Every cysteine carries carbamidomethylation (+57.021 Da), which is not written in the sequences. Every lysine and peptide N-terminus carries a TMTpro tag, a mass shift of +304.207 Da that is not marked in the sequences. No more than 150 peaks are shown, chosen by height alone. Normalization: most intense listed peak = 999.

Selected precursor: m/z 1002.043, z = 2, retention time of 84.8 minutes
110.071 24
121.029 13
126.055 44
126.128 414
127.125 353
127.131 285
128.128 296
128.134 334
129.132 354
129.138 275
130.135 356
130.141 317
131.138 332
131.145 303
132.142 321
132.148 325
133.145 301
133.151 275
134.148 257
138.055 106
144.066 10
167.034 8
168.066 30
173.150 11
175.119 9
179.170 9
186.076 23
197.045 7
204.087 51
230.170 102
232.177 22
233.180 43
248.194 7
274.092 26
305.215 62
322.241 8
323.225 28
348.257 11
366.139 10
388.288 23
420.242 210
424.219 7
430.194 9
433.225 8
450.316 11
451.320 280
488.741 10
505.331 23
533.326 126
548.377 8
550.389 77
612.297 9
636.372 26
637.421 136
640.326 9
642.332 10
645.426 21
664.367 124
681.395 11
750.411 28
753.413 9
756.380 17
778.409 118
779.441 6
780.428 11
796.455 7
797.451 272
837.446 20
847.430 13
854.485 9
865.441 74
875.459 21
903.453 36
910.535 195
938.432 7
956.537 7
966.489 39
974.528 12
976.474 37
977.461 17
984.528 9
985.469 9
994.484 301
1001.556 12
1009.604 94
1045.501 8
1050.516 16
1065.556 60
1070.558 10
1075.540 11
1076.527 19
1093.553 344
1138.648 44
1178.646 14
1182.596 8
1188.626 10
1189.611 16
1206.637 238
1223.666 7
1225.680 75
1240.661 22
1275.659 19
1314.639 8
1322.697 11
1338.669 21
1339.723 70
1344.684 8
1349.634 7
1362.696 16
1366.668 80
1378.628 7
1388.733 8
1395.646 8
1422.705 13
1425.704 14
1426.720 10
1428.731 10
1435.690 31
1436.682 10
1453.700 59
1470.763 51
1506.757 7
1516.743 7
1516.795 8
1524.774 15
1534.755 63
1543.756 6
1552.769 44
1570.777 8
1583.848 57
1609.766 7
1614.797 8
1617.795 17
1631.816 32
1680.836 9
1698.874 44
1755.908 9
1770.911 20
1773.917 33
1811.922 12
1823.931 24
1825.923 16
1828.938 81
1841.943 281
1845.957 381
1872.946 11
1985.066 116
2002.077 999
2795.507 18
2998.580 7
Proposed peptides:
* DLMNSEVICSVK (99%)
Intensity explained: 73%
Bond coverage: 11 of 11
Protein match: Sorbin and SH3 domain-containing protein 2 (Sorbs2, O35413)
Residues: 558-569
Measured neutral mass: 2002.071 Da
Fragment matches:
- 451.320: y1
- 550.389: y2
- 637.421: y3
- 797.451: y4
- 910.535: y5
- 1009.604: y6
- 1138.648: y7
- 1225.680: y8
- 1339.723: y9
- 1470.763: y10
- 1583.848: y11
- 420.242: b1
- 533.326: b2
- 664.367: b3
- 778.409: b4
- 865.441: b5
- 994.484: b6
- 1093.553: b7
- 1206.637: b8
- 1366.668: b9
- 1453.700: b10
- 1552.769: b11
- 779.441: y4-H2O
- 780.428: y4-NH3
- 1322.697: y9-NH3
- 847.430: b5-H2O
- 976.474: b6-H2O
- 977.461: b6-NH3
- 1075.540: b7-H2O
- 1076.527: b7-NH3
- 1188.626: b8-H2O
- 1189.611: b8-NH3
- 1349.634: b9-NH3
- 1435.690: b10-H2O
- 1534.755: b11-H2O
- 505.331: a2
- 636.372: a3
- 750.411: a4
- 837.446: a5
- 966.489: a6
- 1065.556: a7
- 1178.646: a8
- 1338.669: a9
- 1425.704: a10
- 1524.774: a11
- 430.194: internal NSEV
- 305.215: whole tag
- 126.128: reporter
- 127.125: reporter
- 127.131: reporter
- 128.128: reporter
- 128.134: reporter
- 129.132: reporter
- 129.138: reporter
- 130.135: reporter
- 130.141: reporter
- 131.138: reporter
- 131.145: reporter
- 132.142: reporter
- 132.148: reporter
- 133.145: reporter
- 133.151: reporter
- 134.148: reporter
- 1436.682: b10-H2O+i

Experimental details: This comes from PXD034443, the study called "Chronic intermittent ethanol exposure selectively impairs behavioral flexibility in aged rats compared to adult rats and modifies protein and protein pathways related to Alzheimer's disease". The analysed material came from Rattus norvegicus. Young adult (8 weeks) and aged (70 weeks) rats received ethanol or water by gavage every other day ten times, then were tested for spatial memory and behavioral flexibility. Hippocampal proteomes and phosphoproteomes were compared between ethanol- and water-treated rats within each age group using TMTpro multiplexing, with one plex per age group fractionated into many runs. Sample conditions: material: hippocampus; time: young adult (8 weeks old at start); tmt mix: ethanol gavage and water gavage rats; fraction: 3. The peptides come from proteins digested with trypsin. Spectra from Q Exactive HF.